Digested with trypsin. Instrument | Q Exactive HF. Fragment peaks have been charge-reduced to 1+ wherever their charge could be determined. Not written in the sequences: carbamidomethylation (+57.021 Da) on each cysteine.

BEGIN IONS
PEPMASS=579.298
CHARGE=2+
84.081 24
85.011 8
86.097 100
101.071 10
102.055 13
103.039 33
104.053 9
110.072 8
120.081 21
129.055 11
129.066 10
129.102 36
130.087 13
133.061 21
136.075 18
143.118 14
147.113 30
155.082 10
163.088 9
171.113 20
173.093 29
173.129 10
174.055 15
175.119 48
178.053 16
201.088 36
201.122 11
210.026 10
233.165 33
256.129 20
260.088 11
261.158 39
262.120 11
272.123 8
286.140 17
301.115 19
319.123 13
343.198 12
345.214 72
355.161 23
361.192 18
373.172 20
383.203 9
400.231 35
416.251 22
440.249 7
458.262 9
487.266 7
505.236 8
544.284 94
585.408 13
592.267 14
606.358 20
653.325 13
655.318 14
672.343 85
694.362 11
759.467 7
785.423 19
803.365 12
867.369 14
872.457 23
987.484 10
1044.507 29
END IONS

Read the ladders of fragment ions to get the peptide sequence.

Precursor at m/z 579.298 and 2+, hence neutral mass 1156.581 Da.

From a start of water plus a proton (19.018), the y ions read from the C-terminal end:
y1 175.119: +156.101 = R
y3 400.231: +225.112 = a gap, perhaps P + Q
y4 487.266: +87.035 = S
y5 544.284: +57.018 = G
y6 672.343: +128.059 = Q
y7 785.423: +113.080 = L/I
y8 872.457: +87.034 = S
y9 987.484: +115.027 = D
y10 1044.507: +57.023 = G
The last y ion falls 113.08 short of MH+, which corresponds to L/I

We read the b series from the N-terminus, starting from a proton (1.007):
b2 171.113: +170.106 = a gap, perhaps A + V, or G + L/I
b3 286.140: +115.027 = D
b4 373.172: +87.032 = S

Result: LGDSLQGS<225.112>R, incomplete where a mass is shown. L = Leu or Ile.

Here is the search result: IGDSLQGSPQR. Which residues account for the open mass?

PQ accounts for the 225.112 gap (calc. 225.111).
Calculated mass 1156.584 Da; observed 1156.581 Da.

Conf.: 0.99
Matched peaks: 175.119 is y1, 400.231 is y3, 487.266 is y4, 544.284 is y5, 672.343 is y6, 785.423 is y7, 872.457 is y8, 987.484 is y9, 1044.507 is y10, 171.113 is b2, 286.140 is b3, 373.172 is b4, 383.203 is y3-NH3, 655.318 is y6-NH3, 355.161 is b4-H2O, 653.325 is b7-H2O, 143.118 is a2, 173.129 is int. SL-CO, 201.122 is int. SL, 260.088 is int. GDS, 86.097 is L/I immonium, 101.071 is Q immonium